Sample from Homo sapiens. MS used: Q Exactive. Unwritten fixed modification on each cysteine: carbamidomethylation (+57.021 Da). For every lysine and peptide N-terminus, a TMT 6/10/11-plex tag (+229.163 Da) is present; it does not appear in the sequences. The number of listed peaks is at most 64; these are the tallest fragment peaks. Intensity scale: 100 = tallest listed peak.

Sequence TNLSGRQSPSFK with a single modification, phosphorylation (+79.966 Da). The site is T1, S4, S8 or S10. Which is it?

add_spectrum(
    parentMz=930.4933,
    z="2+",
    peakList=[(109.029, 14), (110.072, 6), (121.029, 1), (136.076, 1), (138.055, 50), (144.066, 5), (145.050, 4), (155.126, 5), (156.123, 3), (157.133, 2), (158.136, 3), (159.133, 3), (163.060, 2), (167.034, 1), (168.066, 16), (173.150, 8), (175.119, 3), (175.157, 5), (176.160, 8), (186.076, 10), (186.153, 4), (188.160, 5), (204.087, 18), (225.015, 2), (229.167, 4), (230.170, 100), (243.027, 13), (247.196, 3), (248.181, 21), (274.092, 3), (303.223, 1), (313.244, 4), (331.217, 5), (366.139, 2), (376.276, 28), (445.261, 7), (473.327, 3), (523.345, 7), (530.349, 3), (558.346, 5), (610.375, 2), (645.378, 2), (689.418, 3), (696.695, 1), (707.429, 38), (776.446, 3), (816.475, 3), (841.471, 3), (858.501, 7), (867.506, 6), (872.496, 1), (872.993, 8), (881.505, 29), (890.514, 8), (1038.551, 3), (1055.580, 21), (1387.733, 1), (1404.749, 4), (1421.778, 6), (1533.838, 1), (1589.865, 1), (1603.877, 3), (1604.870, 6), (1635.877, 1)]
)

The site is S8: TNLSGRQS(+79.97)PSFK. The modification must be on S8, not on S10, to fit y3 at 610.375 and y4 at 707.429. b4 at 645.378 and b6 at 858.501 can be explained by S8 but not by S4. Modification at S8 explains b1 at 331.217, b2 at 445.261 and b6 at 858.501; modification at T1 does not.

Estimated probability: 99%
Peak identities: y1 at 376.28, y2 at 523.35, y3 at 610.38, y4 at 707.43, b1 at 331.22, b2 at 445.26, b3 at 558.35, b4 at 645.38, b6 at 858.50, y4-H2O at 689.42, y5-H3PO4 at 776.45, b6-NH3 at 841.47, b8-H3PO4 at 1055.58, a1 at 303.22, a3 at 530.35, p-H3PO4(2+) at 881.51, whole tag at 230.17